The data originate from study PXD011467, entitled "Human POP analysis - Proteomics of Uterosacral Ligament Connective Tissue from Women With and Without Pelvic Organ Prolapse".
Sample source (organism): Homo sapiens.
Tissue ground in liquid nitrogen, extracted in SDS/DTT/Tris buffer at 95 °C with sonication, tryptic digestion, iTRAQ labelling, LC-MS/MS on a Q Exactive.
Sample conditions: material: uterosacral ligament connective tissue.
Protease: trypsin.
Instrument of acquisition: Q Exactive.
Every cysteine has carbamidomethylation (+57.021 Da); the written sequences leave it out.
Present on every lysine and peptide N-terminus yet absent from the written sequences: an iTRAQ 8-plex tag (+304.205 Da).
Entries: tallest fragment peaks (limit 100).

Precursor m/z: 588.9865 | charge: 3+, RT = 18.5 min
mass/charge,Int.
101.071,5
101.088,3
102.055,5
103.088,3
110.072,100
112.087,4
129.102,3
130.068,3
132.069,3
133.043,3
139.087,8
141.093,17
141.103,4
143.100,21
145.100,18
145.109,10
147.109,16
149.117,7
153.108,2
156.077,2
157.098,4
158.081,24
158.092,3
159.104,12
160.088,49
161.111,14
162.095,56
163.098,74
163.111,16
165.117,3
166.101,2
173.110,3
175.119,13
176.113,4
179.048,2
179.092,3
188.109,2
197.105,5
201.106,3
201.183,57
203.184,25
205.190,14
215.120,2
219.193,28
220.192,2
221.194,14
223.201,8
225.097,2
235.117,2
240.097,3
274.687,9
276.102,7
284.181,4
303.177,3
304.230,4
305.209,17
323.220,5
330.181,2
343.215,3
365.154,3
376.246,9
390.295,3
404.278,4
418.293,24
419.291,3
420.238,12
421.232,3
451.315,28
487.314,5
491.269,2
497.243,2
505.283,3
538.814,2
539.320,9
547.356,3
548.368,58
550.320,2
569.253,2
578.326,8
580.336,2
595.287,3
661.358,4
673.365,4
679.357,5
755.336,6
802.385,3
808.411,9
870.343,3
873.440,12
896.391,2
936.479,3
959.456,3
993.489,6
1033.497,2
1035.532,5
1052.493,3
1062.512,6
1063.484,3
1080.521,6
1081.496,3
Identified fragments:
  451.32 y1 +K
  548.37 y2 +P
  274.69 y2 2+
  343.22 y3 2+ +H
  418.29 b1 +L
  578.33 b2 +C
  808.41 b4 +TE
  936.48 b5 +Q
  993.49 b6 +G
  1080.52 b7 +S
  661.36 b3-H2O
  1062.51 b7-H2O
  390.30 a1
  101.07 imm(Q)
  102.06 imm(E)
  110.07 imm(H)
  133.04 imm(C(cam))
  305.21 cleaved tag
Peptide call: LCTEQGSHPK
Conf.: 99%
Modifications: only the fixed ones
Calculated mass: 1763.9450 Da
Error: -4.1 ppm
Cleavages seen: 8 of 9
Organism: Homo sapiens
Neutral mass: 1763.938 Da